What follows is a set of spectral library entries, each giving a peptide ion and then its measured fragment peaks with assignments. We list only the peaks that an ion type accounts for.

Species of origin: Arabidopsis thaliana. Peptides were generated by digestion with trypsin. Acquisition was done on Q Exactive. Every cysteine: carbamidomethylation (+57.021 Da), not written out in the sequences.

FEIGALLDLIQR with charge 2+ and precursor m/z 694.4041
120.082 999 F immonium
143.119 45 internal-IG-CO
157.134 53 internal-AL-CO
171.113 91 internal-IG
175.120 162 y1+
185.130 52 internal-AL
201.125 78 internal-LD-CO
229.119 44 internal-LD
242.151 151 internal-IQ
249.125 478 a2+
277.120 549 b2+
286.150 43 y2-NH3+
303.179 58 y2+
342.205 49 internal-LLD
355.237 42 internal-LIQ
390.206 35 b3+
416.267 51 y3+
518.261 37 b5+
529.349 261 y4+
644.376 283 y5+
757.461 390 y6+
870.546 325 y7+
941.583 163 y8+
998.605 713 y9+
1111.690 350 y10+
Assignment confidence: confident, 99%

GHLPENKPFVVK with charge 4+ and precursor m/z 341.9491
120.082 138 F immonium
129.103 513 y1-H2O+
130.087 259 y1-NH3+
147.114 354 y1+
167.094 136 a2+
195.089 999 b2+
217.134 108 internal-PF-CO
228.172 15 y2-H2O+
243.147 16 internal-NK
245.129 220 internal-PF
246.182 231 y2+
280.178 20 a3+
290.162 163 b3-H2O+
308.173 735 b3+
344.199 239 internal-PFV
345.251 88 y3+
359.240 17 y6++
405.226 67 b4+
416.263 23 y7++
443.267 57 internal-PFVV
471.776 77 y8-H2O++
492.318 58 y4+
589.374 284 y5+
717.472 13 y6+
Assignment confidence: confident, 99%

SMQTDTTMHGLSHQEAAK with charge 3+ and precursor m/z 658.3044
129.103 531 y1-H2O+
130.087 215 y1-NH3+
147.114 398 y1+
191.086 999 a2+
218.151 151 y2+
219.081 321 b2+
258.146 92 internal-GLS
289.189 208 y3+
333.180 208 y6-H2O++
400.185 162 internal-QEAA
529.266 84 y5-NH3+
539.282 314 y10++
546.294 88 y5+
604.804 74 y11++
683.354 78 y6+
705.846 251 y13++
763.367 88 y14++
770.382 181 y7+
804.883 79 y15-H2O++
813.887 442 y15++
868.911 81 y16-H2O++
869.402 485 y16-NH3++
940.495 411 y9+
1077.552 318 y10+
Assignment confidence: confident, 99%

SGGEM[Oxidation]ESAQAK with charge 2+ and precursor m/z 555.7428
129.103 505 y1-H2O+
130.087 357 y1-NH3+
141.067 56 internal-SA-H2O
145.062 582 b2+
147.114 573 y1+
159.077 231 internal-SA
184.073 82 b3-H2O+
187.073 536 internal-GE
200.104 265 internal-AQ
200.140 69 y2-H2O+
202.084 543 b3+
218.152 654 y2+
244.094 158 internal-GGE
259.076 240 internal-EM[Oxidation]-H2O
277.088 293 internal-EM[Oxidation]
287.138 66 internal-SAQ
303.132 158 a4+
313.114 87 b4-H2O+
316.100 56 internal-GEM[Oxidation]-H2O
328.201 79 y3-H2O+
329.183 258 y3-NH3+
331.126 147 b4+
334.108 72 internal-GEM[Oxidation]
346.211 227 y3+
358.684 162 y7-CH4SO++
390.684 276 y7++
391.131 50 internal-GGEM[Oxidation]
417.250 456 y4+
504.281 999 y5+
546.734 61 prec-H2O++
615.316 260 y6-H2O+
633.325 982 y6+
716.361 703 y7-CH4SO+
780.361 770 y7+
845.401 63 y8-CH4SO+
902.422 148 y9-CH4SO+
966.426 90 y9+
Assignment confidence: confident, 99%